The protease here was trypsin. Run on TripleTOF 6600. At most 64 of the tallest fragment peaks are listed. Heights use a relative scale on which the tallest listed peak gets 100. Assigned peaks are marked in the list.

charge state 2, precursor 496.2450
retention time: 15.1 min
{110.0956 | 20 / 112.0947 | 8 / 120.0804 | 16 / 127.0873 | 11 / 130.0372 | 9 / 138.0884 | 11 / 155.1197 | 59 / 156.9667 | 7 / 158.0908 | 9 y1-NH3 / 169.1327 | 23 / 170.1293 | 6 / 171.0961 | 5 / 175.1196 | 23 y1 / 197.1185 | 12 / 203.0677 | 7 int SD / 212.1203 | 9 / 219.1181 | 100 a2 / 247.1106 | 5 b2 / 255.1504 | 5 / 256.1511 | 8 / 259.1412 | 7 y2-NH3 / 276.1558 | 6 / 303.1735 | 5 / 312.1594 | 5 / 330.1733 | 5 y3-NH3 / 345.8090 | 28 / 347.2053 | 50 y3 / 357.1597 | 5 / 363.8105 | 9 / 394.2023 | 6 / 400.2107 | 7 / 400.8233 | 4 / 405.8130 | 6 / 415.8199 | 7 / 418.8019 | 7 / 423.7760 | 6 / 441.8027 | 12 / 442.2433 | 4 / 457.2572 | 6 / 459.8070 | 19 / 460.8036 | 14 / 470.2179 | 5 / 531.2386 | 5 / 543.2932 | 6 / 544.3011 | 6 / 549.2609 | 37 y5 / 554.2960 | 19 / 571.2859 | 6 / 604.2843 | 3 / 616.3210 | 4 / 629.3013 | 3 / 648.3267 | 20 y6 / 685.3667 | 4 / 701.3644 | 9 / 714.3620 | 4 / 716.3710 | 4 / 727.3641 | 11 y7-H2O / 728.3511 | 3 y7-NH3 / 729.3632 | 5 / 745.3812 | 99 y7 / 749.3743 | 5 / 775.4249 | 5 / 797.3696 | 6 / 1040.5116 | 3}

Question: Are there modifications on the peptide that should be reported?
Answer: Yes, as follows: oxidation on M1.

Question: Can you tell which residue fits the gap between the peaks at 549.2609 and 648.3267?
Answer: The two peaks differ by 99.0658; this matches valine (V), residue mass 99.0684.

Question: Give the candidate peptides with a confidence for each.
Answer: M[Oxidation]VPVSDATR
Confidence: near certain

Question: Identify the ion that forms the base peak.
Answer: That peak, m/z 219.1181, is a2: the first 2 residues (MV), charge 1+, minus CO.

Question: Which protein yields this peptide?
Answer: L-lactate dehydrogenase (FMN-dependent) and related alpha-hydroxy acid dehydrogenases (Cgl2918, Q8NLM3), residues 391 to 399.